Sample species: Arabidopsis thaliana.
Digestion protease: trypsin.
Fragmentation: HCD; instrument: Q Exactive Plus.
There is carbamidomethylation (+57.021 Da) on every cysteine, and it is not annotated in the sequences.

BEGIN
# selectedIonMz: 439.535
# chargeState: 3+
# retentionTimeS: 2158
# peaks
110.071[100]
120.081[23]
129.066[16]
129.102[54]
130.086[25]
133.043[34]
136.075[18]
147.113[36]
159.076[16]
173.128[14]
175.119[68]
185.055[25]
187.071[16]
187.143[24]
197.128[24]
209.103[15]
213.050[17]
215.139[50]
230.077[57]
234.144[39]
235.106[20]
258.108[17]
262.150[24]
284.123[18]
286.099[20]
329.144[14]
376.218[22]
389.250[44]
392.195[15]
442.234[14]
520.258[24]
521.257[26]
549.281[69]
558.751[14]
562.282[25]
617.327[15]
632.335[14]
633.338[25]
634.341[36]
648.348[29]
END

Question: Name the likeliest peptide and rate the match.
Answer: CSDAHAIADAASK (prob. 99%)

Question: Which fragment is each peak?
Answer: [(110.071, "H immonium"), (129.102, "y1-H2O"), (234.144, "y2"), (147.113, "y1"), (133.043, "a1"), (562.282, "y6"), (130.086, "y1-NH3"), (376.218, "y4"), (286.099, "b5++"), (258.108, "internal-ADA"), (329.144, "internal-ADAA"), (442.234, "y9++")]

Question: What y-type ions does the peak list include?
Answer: y1, y2, y4, y6 and y9.